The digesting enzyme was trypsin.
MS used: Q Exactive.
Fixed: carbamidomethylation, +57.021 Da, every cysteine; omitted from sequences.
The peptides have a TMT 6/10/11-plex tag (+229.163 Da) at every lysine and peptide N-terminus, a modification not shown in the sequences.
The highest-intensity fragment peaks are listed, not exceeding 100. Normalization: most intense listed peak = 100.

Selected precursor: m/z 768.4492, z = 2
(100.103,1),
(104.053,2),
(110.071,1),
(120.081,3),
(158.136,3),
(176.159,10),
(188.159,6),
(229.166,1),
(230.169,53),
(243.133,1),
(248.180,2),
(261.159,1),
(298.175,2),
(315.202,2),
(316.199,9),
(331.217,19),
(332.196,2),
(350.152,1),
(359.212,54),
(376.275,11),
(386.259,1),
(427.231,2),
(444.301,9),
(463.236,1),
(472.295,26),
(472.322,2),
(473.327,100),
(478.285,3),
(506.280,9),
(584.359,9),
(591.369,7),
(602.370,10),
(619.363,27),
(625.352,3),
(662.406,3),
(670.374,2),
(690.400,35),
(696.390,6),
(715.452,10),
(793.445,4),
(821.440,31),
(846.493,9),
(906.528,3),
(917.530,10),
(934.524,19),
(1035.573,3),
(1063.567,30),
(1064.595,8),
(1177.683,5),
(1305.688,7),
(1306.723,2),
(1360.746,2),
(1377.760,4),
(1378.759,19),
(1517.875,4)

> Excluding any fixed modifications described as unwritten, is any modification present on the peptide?
No reportable modification.

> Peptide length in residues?
9 amino acid residues.

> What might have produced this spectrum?
1. ELFAMLEPK (firm)

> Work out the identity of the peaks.
104.05: imm M; 120.08: imm F; 230.17: intact tag; 243.13: internal-LE; 261.16: internal-LF; 331.22: a1; 332.20: internal-LFA; 350.15: internal-FAM; 359.21: b1; 376.28: y1; 444.30: a2; 463.24: internal-LFAM; 472.30: b2; 473.33: y2; 584.36: y3-H2O; 591.37: a3; 602.37: y3; 619.36: b3; 662.41: a4; 690.40: b4; 715.45: y4; 793.45: a5; 821.44: b5; 846.49: y5; 906.53: a6; 917.53: y6; 934.52: b6; 1035.57: a7; 1063.57: b7; 1064.60: y7; 1177.68: y8